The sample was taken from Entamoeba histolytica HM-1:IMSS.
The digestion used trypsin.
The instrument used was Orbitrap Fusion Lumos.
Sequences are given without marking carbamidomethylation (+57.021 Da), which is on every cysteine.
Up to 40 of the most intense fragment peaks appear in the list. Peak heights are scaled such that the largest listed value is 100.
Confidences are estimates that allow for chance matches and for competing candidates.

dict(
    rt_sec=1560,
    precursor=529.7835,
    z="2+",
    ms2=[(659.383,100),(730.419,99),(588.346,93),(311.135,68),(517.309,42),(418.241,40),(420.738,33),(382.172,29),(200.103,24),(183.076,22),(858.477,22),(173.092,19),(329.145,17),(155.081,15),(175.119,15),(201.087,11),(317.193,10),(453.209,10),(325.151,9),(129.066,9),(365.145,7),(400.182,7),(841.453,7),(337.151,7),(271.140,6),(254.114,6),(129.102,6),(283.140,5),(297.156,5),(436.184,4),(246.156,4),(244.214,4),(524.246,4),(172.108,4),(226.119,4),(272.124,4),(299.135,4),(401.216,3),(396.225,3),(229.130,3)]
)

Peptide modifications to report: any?
Modifications to report: none.

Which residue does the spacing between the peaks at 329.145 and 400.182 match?
The gap comes to 71.037. The residue that fits is alanine (A), residue mass 71.037.

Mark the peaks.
[(172.108, "internal AQ-CO"), (173.092, "a2"), (175.119, "y1"), (183.076, "b2-H2O"), (200.103, "internal AQ"), (201.087, "b2"), (229.130, "y2-NH3"), (246.156, "y2"), (271.140, "internal AQA"), (311.135, "b3-H2O"), (317.193, "y3"), (329.145, "b3"), (382.172, "b4-H2O"), (400.182, "b4"), (401.216, "y4-NH3"), (418.241, "y4"), (420.738, "y9-H2O^2"), (453.209, "b5-H2O"), (517.309, "y5"), (524.246, "b6-H2O"), (588.346, "y6"), (659.383, "y7"), (730.419, "y8"), (841.453, "y9-NH3"), (858.477, "y9")]

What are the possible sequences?
EAQAAAVTAAR
Confidence: firm

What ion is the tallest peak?
That's y7 at m/z 659.383, in other words the last 7 residues (AAVTAAR), charge 1+.

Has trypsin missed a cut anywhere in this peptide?
There are none.

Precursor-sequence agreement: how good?
Calculation gives m/z 529.7831, hence an error of +0.8 ppm.

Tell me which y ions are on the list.
y1, y2, y3, y4, y5, y6, y7, y8 and y9.